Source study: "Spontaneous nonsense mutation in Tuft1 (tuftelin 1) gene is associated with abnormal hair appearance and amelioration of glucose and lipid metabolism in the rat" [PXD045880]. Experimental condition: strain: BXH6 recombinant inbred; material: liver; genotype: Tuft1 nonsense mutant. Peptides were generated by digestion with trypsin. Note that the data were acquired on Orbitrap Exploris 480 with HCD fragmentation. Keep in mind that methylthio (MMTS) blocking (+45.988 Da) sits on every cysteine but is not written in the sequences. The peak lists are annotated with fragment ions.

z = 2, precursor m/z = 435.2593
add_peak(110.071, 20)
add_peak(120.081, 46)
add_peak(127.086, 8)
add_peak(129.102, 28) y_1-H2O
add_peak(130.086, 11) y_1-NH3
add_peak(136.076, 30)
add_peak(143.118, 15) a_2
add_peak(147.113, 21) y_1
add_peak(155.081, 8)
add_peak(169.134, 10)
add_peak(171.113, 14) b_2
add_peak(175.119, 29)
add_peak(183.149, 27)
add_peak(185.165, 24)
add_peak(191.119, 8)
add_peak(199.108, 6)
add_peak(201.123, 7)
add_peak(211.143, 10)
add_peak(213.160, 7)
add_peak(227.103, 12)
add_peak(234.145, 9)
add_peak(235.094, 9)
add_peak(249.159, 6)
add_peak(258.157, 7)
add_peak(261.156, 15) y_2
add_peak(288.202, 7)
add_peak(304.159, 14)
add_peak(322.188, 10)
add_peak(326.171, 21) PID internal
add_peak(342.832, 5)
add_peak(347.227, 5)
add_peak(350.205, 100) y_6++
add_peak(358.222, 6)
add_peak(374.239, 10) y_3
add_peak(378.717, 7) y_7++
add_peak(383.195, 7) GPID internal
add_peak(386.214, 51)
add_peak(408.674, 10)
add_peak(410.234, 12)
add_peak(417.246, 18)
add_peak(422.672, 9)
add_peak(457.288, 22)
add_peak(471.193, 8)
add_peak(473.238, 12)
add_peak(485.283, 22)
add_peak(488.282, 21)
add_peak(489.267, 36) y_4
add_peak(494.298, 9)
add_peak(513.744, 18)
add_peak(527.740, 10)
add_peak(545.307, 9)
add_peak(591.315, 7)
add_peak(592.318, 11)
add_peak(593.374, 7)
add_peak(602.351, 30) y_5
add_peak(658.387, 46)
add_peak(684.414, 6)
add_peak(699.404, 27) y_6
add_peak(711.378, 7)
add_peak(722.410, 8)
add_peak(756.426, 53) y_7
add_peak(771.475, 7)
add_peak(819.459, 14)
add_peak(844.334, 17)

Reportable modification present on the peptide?
No modifications to list.

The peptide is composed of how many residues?
8 residues long.

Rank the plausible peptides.
LGPIDINK [0.99]
Apparently also in the isolation window: RTQVPEVFLSK (3+), giving 234.145 is y_2, 258.157 is b_2, 347.227 is y_3, 386.214 is b_3, 485.283 is b_4, 494.298 is y_4, 711.378 is b_6, 722.410 is y_6, 819.459 is y_7